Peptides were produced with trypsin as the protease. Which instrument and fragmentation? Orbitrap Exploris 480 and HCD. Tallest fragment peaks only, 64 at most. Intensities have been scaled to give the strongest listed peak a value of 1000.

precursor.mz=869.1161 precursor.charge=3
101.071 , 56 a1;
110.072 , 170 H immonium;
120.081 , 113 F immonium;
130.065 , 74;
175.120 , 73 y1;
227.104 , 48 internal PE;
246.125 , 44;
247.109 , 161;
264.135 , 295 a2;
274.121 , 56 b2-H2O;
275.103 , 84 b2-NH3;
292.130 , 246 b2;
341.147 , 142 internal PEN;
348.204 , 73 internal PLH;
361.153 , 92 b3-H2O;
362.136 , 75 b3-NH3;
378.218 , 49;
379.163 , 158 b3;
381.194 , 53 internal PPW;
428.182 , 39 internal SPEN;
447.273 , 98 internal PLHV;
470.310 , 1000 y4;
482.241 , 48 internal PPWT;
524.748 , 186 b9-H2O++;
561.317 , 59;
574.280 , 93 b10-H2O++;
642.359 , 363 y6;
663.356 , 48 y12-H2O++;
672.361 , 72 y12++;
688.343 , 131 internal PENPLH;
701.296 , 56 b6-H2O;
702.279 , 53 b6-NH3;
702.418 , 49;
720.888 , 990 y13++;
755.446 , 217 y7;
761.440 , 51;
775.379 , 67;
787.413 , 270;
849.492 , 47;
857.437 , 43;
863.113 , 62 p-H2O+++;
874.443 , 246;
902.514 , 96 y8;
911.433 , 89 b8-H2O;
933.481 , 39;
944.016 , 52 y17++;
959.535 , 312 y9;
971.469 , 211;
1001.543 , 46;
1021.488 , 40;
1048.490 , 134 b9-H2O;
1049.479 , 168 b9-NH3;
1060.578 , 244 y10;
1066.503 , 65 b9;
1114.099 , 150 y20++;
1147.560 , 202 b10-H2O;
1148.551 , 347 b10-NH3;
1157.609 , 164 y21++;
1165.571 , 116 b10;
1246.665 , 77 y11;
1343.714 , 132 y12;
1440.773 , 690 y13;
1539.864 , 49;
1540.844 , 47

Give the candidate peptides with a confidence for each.
QYSPENPLHVPPWTGFIGDPVVR (confidence 0.99)

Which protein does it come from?
CO-methylating acetyl-CoA synthase (SAMN02745219_00980, A0A1M6DN89, Desulfofundulus thermosubterraneus), residues 123 to 145; the same sequence is also encoded elsewhere (other genes: 1).

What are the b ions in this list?
b2, b3, b9 and b10.